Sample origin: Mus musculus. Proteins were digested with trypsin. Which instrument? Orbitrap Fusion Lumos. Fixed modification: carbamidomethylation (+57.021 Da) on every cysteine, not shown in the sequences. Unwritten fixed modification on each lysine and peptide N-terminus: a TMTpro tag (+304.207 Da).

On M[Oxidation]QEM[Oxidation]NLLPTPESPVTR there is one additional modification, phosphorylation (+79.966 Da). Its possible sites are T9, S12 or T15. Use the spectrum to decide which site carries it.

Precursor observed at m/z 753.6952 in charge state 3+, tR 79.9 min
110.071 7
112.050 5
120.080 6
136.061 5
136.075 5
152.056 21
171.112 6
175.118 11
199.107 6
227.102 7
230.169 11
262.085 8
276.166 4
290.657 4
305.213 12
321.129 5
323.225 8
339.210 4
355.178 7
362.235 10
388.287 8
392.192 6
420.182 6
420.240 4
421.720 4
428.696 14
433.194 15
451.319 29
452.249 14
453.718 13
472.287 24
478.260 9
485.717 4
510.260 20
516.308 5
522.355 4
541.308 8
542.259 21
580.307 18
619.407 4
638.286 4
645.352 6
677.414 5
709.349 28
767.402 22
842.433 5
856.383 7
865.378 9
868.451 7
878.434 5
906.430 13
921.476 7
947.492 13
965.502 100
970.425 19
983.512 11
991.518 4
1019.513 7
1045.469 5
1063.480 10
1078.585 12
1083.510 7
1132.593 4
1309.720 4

The modification is placed on S12, which gives M[Oxidation]QEM[Oxidation]NLLPTPES[Phospho]PVTR. Evidence: y7^2 at 433.194 and y7 at 865.378. Fits S12. Does not fit T9. For y2 at 276.166 and y4 at 472.287, S12 gives a match and placement on T15 gives none.

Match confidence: 99%
Fragment ions:
| m/z | ion |
|---|---|
| 171.11 | int. PT-CO |
| 175.12 | y1 |
| 199.11 | int. PT |
| 227.10 | int. PE |
| 262.09 | int. M[Oxidation]N |
| 276.17 | y2 |
| 305.21 | tag ion |
| 433.19 | y7^2 |
| 452.25 | b1 |
| 472.29 | y4 |
| 516.31 | b2-CH4SO |
| 541.31 | y5-H3PO4 |
| 580.31 | b2 |
| 645.35 | b3-CH4SO |
| 709.35 | b3 |
| 767.40 | y7-H3PO4 |
| 856.38 | b4 |
| 865.38 | y7 |
| 868.45 | y8-H3PO4 |
| 906.43 | b5-CH4SO |
| 965.50 | y9-H3PO4 |
| 970.43 | b5 |
| 1019.51 | b6-CH4SO |
| 1045.47 | y9-H2O |
| 1063.48 | y9 |
| 1078.59 | y10-H3PO4 |
| 1083.51 | b6 |
| 1132.59 | b7-CH4SO |